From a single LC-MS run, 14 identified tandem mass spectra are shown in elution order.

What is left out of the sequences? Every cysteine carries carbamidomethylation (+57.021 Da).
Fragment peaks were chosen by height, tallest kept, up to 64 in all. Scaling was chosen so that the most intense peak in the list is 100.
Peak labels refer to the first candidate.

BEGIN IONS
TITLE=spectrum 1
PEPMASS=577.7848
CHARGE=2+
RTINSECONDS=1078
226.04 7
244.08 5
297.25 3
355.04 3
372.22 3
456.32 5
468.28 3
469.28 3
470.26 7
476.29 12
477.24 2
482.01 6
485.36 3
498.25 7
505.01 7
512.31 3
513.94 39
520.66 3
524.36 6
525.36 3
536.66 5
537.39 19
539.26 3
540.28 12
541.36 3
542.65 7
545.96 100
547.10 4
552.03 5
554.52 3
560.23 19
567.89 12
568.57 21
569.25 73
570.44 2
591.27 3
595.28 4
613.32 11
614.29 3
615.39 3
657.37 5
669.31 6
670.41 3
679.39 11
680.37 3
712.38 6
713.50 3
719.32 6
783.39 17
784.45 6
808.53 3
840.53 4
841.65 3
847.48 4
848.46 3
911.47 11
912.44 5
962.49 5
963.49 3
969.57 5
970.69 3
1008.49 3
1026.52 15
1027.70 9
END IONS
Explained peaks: 540.28 (y4), 783.39 (y6 +NE), 911.47 (y7 +K), 1026.52 (y8 +D), 513.94 (y8 2+), 244.08 (b2 +KD), 372.22 (b3 +K), 615.39 (b5 +NE), 1008.49 (y8-H2O), 468.28 (b4-H2O), 962.49 (b8-H2O), 569.25 (prec-H2O 2+), 541.36 (y4 isotope), 784.45 (y6 isotope), 912.44 (y7 isotope), 1027.70 (y8 isotope)
Rank 1: KDKNEAM(ox)FR 0.99
Modified residues: oxidation on M7
Molecular formula: C48H79N15O16S
From protein: Leucine dehydrogenase (HNR31_000140, A0A7V9Z3N7)
Precursor neutral mass: 1153.555 Da

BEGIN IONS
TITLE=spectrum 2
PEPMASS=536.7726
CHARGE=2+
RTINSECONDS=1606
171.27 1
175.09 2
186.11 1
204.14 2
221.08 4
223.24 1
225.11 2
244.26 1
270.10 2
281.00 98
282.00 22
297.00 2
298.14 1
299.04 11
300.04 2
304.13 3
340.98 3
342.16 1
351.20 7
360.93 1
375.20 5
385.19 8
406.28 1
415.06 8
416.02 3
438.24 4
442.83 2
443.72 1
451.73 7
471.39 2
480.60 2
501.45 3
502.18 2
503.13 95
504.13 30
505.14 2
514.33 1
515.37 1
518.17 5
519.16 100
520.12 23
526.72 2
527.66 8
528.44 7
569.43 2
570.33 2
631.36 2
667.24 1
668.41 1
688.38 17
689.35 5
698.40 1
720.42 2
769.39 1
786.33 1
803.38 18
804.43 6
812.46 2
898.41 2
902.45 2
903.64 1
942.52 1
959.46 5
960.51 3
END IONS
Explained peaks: 304.13 (y2 +ER), 375.20 (y3 +A), 503.13 (y4 +Q), 688.38 (y6 +GQ), 803.38 (y7 +D), 902.45 (y8 +V), 451.73 (y8 2+), 959.46 (y9 +G), 270.10 (b3 +IGV), 385.19 (b4 +D), 527.66 (prec-H2O 2+), 504.13 (y4 isotope), 689.35 (y6 isotope), 804.43 (y7 isotope), 903.64 (y8 isotope), 960.51 (y9 isotope)
Rank 1: IGVDGQQAER 0.99
Modified residues: none
Molecular formula: C43H73N15O17
From protein: Flagellar hook-associated protein 1 (HNR31_001391, A0A7V9Z600)
Precursor neutral mass: 1071.531 Da

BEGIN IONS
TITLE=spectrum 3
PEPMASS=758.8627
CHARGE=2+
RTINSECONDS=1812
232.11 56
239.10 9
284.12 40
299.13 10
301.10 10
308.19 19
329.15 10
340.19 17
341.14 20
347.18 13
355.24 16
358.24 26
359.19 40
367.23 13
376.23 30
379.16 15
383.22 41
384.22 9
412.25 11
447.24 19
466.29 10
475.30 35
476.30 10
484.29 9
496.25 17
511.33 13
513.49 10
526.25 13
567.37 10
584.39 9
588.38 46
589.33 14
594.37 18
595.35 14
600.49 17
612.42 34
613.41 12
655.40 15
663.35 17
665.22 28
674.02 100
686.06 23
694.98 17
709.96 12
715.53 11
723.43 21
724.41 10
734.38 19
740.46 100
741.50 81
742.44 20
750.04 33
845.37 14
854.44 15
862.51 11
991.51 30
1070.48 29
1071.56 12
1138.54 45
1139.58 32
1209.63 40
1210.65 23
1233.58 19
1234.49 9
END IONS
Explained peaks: 284.12 (y2 +HK), 447.24 (y3 +Y), 663.35 (y5 +TD), 734.38 (y6 +A), 862.51 (y7 +Q), 991.51 (y8 +E), 496.25 (y8 2+), 1138.54 (y9 +F), 1209.63 (y10 +A), 674.02 (y11 2+ +H), 308.19 (b3 +VAH), 379.16 (b4 +A), 526.25 (b5 +F), 655.40 (b6 +E), 854.44 (b8 +QA), 1070.48 (b10 +TD), 1233.58 (b11 +Y), 845.37 (y7-NH3), 750.04 (prec-H2O 2+), 1071.56 (b10 isotope), 1139.58 (y9 isotope), 1210.65 (y10 isotope), 1234.49 (b11 isotope)
Rank 1: VAHAFEQATDYHK 0.99
Modified residues: none
Molecular formula: C68H97N19O21
From protein: Glutamyl-tRNA(Gln) amidotransferase subunit A (gatA, A0A7V9ZA08)
Precursor neutral mass: 1515.711 Da

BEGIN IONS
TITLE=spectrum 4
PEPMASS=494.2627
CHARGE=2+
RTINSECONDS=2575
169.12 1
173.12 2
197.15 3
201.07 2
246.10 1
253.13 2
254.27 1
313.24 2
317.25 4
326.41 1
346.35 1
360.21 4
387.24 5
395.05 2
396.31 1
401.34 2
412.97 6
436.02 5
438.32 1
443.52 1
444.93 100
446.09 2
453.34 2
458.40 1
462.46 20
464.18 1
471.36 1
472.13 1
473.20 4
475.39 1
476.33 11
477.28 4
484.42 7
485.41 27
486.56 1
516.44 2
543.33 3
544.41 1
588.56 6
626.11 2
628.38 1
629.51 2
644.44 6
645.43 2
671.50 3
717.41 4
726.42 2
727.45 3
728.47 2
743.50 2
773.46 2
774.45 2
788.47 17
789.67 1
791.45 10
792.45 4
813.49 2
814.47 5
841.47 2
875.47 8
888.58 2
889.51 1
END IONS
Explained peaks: 317.25 (y3 +GLK), 543.33 (y5 +PE), 644.44 (y6 +T), 791.45 (y7 +M(ox)), 888.58 (y8 +P), 444.93 (y8 2+), 197.15 (b2 +VP), 841.47 (b8), 387.24 (y7-H2O 2+), 813.49 (a8), 485.41 (prec-H2O 2+), 544.41 (y5 isotope), 645.43 (y6 isotope), 792.45 (y7 isotope), 889.51 (y8 isotope)
Rank 1: VPM(ox)TPEGLK 0.99
Modified residues: oxidation on M3
Molecular formula: C43H74N10O14S
From protein: Probable transaldolase (tal, A0A7V9Z5J5)
Precursor neutral mass: 986.511 Da

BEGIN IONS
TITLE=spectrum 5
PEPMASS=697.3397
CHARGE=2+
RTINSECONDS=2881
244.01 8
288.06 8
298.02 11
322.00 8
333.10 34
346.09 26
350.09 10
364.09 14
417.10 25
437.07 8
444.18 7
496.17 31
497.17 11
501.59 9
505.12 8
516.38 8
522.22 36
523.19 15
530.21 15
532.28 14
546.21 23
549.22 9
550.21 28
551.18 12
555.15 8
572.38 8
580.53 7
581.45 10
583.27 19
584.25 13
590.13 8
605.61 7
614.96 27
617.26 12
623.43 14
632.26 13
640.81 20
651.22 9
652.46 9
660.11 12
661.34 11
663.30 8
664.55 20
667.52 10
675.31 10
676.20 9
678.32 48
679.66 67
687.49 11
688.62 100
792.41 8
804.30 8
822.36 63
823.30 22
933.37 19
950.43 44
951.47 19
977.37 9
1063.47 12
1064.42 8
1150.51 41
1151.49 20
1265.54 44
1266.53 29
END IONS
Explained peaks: 417.10 (y4), 546.21 (y5 +E), 822.36 (y7 +EF), 950.43 (y8 +Q), 1063.47 (y9 +L), 532.28 (y9 2+), 1150.51 (y10 +S), 1265.54 (y11 +D), 244.01 (b2 +KD), 444.18 (b4 +SL), 572.38 (b5 +Q), 977.37 (b8 +EFE), 675.31 (y6-H2O), 804.30 (y7-H2O), 933.37 (y8-NH3), 555.15 (b5-NH3), 688.62 (prec-H2O 2+), 823.30 (y7 isotope), 951.47 (y8 isotope), 1064.42 (y9 isotope), 1151.49 (y10 isotope), 1266.53 (y11 isotope)
Rank 1: KDSLQEFENAGR 0.99
Modified residues: none
Molecular formula: C58H92N18O22
From protein: GatB/YqeY domain-containing protein (HNR31_000280, A0A7V9Z3S5)
Precursor neutral mass: 1392.665 Da

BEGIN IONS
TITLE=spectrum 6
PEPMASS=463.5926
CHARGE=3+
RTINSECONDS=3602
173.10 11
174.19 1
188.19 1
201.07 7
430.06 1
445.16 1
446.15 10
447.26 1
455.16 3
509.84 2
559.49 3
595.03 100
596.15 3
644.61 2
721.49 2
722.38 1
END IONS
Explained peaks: 509.84 (y9 2+), 559.49 (y10 2+ +V), 595.03 (y11 2+ +A), 201.07 (b2 +TV), 173.10 (a2)
Rank 1: TVAVGEISDELKK 0.90
Modified residues: none
Molecular formula: C60H105N15O22
From protein: Xaa-Pro aminopeptidase (HNR31_000184, A0A7V9Z3L7)
Precursor neutral mass: 1387.756 Da

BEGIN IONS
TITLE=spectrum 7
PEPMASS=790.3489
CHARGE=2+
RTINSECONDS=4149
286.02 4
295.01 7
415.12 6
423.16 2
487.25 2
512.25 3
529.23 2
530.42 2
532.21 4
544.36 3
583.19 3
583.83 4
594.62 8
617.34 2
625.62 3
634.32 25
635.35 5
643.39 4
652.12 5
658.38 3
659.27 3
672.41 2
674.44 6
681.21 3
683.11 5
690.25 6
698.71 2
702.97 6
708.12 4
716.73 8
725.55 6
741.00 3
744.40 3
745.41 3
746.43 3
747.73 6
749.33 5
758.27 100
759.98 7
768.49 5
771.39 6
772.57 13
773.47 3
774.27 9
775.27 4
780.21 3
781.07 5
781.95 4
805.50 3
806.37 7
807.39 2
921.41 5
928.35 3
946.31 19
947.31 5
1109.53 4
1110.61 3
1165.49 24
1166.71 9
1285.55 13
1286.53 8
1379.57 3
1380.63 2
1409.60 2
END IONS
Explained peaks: 295.01 (y2 +FE), 423.16 (y3 +K), 634.32 (y5 +PN), 749.33 (y6 +D), 806.37 (y7 +G), 921.41 (y8 +D), 1165.49 (y10 +PF), 583.19 (y10 2+), 1409.60 (y12 +DE), 286.02 (b3 +VAD), 415.12 (b4 +E), 512.25 (b5 +P), 659.27 (b6 +F), 774.27 (b7 +D), 946.31 (b9 +GD), 1285.55 (b12 +PNK), 716.73 (b13 2+ +F), 617.34 (y5-NH3), 928.35 (b9-H2O), 635.35 (y5 isotope), 775.27 (b7 isotope), 807.39 (y7 isotope), 947.31 (b9 isotope), 1286.53 (b12 isotope)
Rank 1: VADEPFDGDPNKFE 0.99
Modified residues: none
Molecular formula: C70H98N16O26
From protein: Ferredoxin (HNR31_000008, A0A7V9Z3D1)
Precursor neutral mass: 1578.683 Da

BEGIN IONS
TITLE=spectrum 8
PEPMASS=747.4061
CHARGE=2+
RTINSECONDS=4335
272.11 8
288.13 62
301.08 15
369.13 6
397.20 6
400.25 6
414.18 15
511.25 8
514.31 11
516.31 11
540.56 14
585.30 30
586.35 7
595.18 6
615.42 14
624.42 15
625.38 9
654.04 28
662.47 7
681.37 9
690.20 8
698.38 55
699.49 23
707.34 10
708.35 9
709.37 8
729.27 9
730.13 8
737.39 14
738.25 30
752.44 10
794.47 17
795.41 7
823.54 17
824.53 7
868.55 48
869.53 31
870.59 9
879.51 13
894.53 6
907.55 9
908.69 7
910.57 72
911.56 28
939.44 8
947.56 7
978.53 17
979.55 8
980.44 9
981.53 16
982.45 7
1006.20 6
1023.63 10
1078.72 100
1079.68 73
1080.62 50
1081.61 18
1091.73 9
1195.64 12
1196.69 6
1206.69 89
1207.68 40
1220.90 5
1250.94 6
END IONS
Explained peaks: 288.13 (y2 +LR), 516.31 (y4 +LD), 615.42 (y5 +V), 752.44 (y6 +H), 823.54 (y7 +A), 910.57 (y8 +S), 1023.63 (y9 +I), 1080.62 (y10 +G), 1195.64 (y11 +D), 662.47 (y12 2+ +Q), 414.18 (b4), 879.51 (b9), 978.53 (b10 +V), 1091.73 (b11 +L), 1206.69 (b12 +D), 397.20 (b4-NH3), 738.25 (prec-H2O 2+), 824.53 (y7 isotope), 911.56 (y8 isotope), 979.55 (b10 isotope), 1081.61 (y10 isotope), 1196.69 (y11 isotope), 1207.68 (b12 isotope)
Rank 1: VAQDGISAHVLDLR 0.99
Modified residues: none
Molecular formula: C64H108N20O21
From protein: 2-oxoisovalerate dehydrogenase E1 component beta subunit (HNR31_000136, A0A7W0BYT0)
Precursor neutral mass: 1492.798 Da

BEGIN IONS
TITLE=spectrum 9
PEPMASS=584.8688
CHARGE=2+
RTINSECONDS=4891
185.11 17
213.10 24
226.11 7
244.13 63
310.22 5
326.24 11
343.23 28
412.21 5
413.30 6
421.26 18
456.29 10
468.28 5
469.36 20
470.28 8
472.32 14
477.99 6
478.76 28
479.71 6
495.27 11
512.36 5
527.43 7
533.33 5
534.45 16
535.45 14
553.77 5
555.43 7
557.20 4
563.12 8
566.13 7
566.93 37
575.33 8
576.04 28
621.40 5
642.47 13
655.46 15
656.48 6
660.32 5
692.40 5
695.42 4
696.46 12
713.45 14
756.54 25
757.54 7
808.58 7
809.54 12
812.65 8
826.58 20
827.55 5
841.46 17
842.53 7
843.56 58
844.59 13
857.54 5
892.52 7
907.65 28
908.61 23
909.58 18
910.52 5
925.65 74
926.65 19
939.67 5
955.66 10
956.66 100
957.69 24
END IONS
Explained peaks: 244.13 (y2 +PK), 343.23 (y3 +V), 456.29 (y4 +L), 555.43 (y5 +V), 642.47 (y6 +S), 756.54 (y7 +N), 843.56 (y8 +S), 956.66 (y9 +L), 478.76 (y9 2+), 213.10 (b2 +VL), 413.30 (b4 +LS), 527.43 (b5 +N), 713.45 (b7 +SV), 826.58 (b8 +L), 925.65 (b9 +V), 939.67 (y9-NH3), 695.42 (b7-H2O), 696.46 (b7-NH3), 808.58 (b8-H2O), 809.54 (b8-NH3), 907.65 (b9-H2O), 326.24 (b3 or y3-NH3), 576.04 (prec-H2O 2+), 757.54 (y7 isotope), 827.55 (b8 isotope), 844.59 (y8 isotope), 926.65 (b9 isotope), 957.69 (y9 isotope)
Rank 1: VLLSNSVLVPK 0.99
Modified residues: none
Molecular formula: C54H97N13O15
From protein: Urocanate hydratase (hutU, A0A7W0BZC4)
Precursor neutral mass: 1167.723 Da

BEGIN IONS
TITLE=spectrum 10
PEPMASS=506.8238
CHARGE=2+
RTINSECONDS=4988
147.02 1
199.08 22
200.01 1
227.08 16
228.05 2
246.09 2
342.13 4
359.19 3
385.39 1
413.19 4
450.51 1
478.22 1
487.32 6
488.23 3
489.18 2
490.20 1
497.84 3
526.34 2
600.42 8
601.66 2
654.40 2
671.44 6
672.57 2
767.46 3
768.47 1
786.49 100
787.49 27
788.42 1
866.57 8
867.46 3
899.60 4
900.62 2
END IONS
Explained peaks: 359.19 (y3 +LVK), 487.32 (y4 +Q), 600.42 (y5 +I), 671.44 (y6 +A), 786.49 (y7 +D), 899.60 (y8 +I), 227.08 (b2 +II), 342.13 (b3 +D), 413.19 (b4 +A), 526.34 (b5 +I), 767.46 (b7 +QL), 866.57 (b8 +V), 199.08 (a2), 497.84 (prec-H2O 2+), 488.23 (y4 isotope), 672.57 (y6 isotope), 787.49 (y7 isotope), 867.46 (b8 isotope), 900.62 (y8 isotope)
Rank 1: IIDAIQLVK 0.99
Modified residues: none
Molecular formula: C47H85N11O13
From protein: Acetoin utilization protein AcuB (HNR31_000585, A0A7W0BXB1)
Precursor neutral mass: 1011.633 Da

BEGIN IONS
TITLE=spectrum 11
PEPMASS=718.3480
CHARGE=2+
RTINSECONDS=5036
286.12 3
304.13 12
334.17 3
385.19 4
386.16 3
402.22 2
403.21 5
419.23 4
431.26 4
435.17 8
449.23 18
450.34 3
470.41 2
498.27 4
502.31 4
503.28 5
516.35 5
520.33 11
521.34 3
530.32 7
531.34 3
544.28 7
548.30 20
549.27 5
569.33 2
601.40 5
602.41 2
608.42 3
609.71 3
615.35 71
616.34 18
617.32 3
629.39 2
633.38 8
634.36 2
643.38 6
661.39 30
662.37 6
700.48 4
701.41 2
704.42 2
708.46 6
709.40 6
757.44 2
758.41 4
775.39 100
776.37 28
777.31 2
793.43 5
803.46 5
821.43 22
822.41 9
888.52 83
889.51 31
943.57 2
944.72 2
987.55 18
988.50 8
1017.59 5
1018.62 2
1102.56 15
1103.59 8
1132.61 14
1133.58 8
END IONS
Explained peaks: 304.13 (y2 +ER), 419.23 (y3 +D), 615.35 (y5 +PV), 775.39 (y6 +C), 888.52 (y7 +L), 987.55 (y8 +V), 1102.56 (y9 +D), 608.42 (y10 2+ +L), 334.17 (b3 +YGL), 449.23 (b4 +D), 548.30 (b5 +V), 661.39 (b6 +L), 821.43 (b7 +C), 1017.59 (b9 +PV), 1132.61 (b10 +D), 286.12 (y2-H2O), 402.22 (y3-NH3), 757.44 (y6-H2O), 758.41 (y6-NH3), 431.26 (b4-H2O), 530.32 (b5-H2O), 643.38 (b6-H2O), 803.46 (b7-H2O), 520.33 (a5), 633.38 (a6), 793.43 (a7), 709.40 (prec-H2O 2+), 450.34 (b4 isotope), 549.27 (b5 isotope), 616.34 (y5 isotope), 662.37 (b6 isotope), 776.37 (y6 isotope), 822.41 (b7 isotope), 889.51 (y7 isotope), 988.50 (y8 isotope), 1018.62 (b9 isotope), 1103.59 (y9 isotope), 1133.58 (b10 isotope)
Rank 1: YGLDVLCPVDER 0.99
Modified residues: only the fixed ones
Molecular formula: C62H98N16O21S
From protein: Isoleucine--tRNA ligase (ileS, A0A7V9Z528)
Precursor neutral mass: 1434.681 Da

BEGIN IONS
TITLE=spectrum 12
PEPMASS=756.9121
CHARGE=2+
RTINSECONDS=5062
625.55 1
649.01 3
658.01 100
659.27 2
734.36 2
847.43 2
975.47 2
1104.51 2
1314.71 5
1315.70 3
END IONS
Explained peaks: 734.36 (y6), 847.43 (y7 +L), 975.47 (y8 +Q), 1104.51 (y9 +E), 1314.71 (y11 +PL), 658.01 (y11 2+), 649.01 (y11-H2O 2+), 1315.70 (y11 isotope)
Rank 1: VVPLEQLEEETVK 0.90
Modified residues: none
Molecular formula: C67H113N15O24
From protein: 1,4-dihydroxy-2-naphthoyl-CoA synthase (menB, A0A7V9Z4J4)
Precursor neutral mass: 1511.810 Da

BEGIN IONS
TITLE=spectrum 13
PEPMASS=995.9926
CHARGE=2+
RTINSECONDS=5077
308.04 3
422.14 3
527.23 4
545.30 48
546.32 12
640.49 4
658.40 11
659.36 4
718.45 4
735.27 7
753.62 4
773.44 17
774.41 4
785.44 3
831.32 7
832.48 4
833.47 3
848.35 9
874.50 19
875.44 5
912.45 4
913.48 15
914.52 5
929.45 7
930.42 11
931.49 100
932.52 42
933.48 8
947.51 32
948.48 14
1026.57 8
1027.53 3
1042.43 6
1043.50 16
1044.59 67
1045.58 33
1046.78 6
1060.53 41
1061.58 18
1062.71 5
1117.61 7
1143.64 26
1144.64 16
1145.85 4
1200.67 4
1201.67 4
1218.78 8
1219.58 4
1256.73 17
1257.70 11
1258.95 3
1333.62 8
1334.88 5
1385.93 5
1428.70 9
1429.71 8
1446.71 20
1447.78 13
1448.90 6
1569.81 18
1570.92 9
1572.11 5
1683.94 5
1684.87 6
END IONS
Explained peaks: 545.30 (y5), 658.40 (y6 +I), 773.44 (y7 +D), 874.50 (y8 +T), 931.49 (y9 +G), 1044.59 (y10 +I), 1143.64 (y11 +V), 1256.73 (y12 +L), 1569.81 (y15 +PSE), 785.44 (y15 2+), 1683.94 (y16 +N), 308.04 (b2 +FC), 422.14 (b3 +N), 735.27 (b6 +PSE), 848.35 (b7 +L), 947.51 (b8 +V), 1060.53 (b9 +I), 1117.61 (b10 +G), 1333.62 (b12 +TD), 1446.71 (b13 +I), 527.23 (y5-H2O), 640.49 (y6-H2O), 1026.57 (y10-H2O), 831.32 (b7-NH3), 929.45 (b8-H2O), 930.42 (b8-NH3), 1042.43 (b9-H2O), 1043.50 (b9-NH3), 1200.67 (b11-H2O), 1428.70 (b13-H2O), 913.48 (y9-H2O or y17-H2O 2+), 546.32 (y5 isotope), 659.36 (y6 isotope), 774.41 (y7 isotope), 832.48 (b7-NH3 isotope), 875.44 (y8 isotope), 932.52 (y9 isotope), 948.48 (b8 isotope), 1045.58 (y10 isotope), 1061.58 (b9 isotope), 1144.64 (y11 isotope), 1257.70 (y12 isotope), 1447.78 (b13 isotope), 1570.92 (y15 isotope), 1684.87 (y16 isotope)
Rank 1: FCNPSELVIGTDIPATEK 0.99
Modified residues: only the fixed ones
Molecular formula: C87H139N21O30S
From protein: Valine--tRNA ligase (valS, A0A7V9Z428)
Precursor neutral mass: 1989.971 Da

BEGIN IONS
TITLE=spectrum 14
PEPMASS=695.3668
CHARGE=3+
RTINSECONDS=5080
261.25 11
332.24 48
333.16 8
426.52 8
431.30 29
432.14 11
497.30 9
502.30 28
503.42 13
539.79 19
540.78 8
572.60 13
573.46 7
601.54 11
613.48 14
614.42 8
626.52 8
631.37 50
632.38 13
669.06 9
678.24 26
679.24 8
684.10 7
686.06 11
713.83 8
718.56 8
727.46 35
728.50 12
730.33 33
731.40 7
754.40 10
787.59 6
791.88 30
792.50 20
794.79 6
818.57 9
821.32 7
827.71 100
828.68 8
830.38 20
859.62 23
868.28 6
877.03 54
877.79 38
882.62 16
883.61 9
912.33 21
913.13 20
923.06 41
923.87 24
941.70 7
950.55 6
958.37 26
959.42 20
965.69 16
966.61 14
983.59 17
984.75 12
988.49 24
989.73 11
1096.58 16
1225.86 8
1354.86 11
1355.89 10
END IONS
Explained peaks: 261.25 (y2 +NK), 332.24 (y3 +A), 431.30 (y4 +V), 502.30 (y5 +A), 631.37 (y6 +E), 859.62 (y8 +EV), 988.49 (y9 +E), 794.79 (y15 2+), 830.38 (y16 2+ +A), 950.55 (y19 2+ +GAL), 497.30 (b6), 626.52 (b7 +E), 754.40 (b8 +Q), 882.62 (b10 +GA), 983.59 (b11 +T), 1096.58 (b12 +L), 613.48 (b13 2+ +E), 678.24 (b14 2+ +E), 727.46 (b15 2+ +V), 791.88 (b16 2+ +E), 827.71 (b17 2+ +A), 877.03 (b18 2+ +V), 941.70 (y19-H2O 2+), 539.79 (b12-H2O 2+), 669.06 (b14-H2O 2+), 718.56 (b15-H2O 2+), 818.57 (b17-H2O 2+), 730.33 (y7 or y14 2+), 432.14 (y4 isotope), 503.42 (y5 isotope), 632.38 (y6 isotope), 883.61 (b10 isotope), 984.75 (b11 isotope)
Rank 1: IAGALAEQGATLEEVEAVANK 0.99
Modified residues: none
Molecular formula: C89H150N24O33
From protein: phosphoenolpyruvate--glycerone phosphotransferase (HNR31_002858, A0A7V9Z8K9)
Precursor neutral mass: 2083.079 Da

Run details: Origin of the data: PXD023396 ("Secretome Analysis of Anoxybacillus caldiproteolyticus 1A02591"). Species of origin: Thermaerobacillus caldiproteolyticus. Conditions of this sample: strain: 1A02591; material: culture supernatant (secretome); medium: casein medium (0.3% casein, 0.2% yeast extract, artificial seawater, pH 7.5); time: 12 h growth at 55°C; extract: TCA/acetone precipitated proteins, trypsin digest; genome: JAEILW000000000. The digesting enzyme was trypsin. Tandem mass spectra were obtained on LTQ Orbitrap Elite by means of CID fragmentation. Fragments were measured at unit resolution, so match them within 0.5 m/z.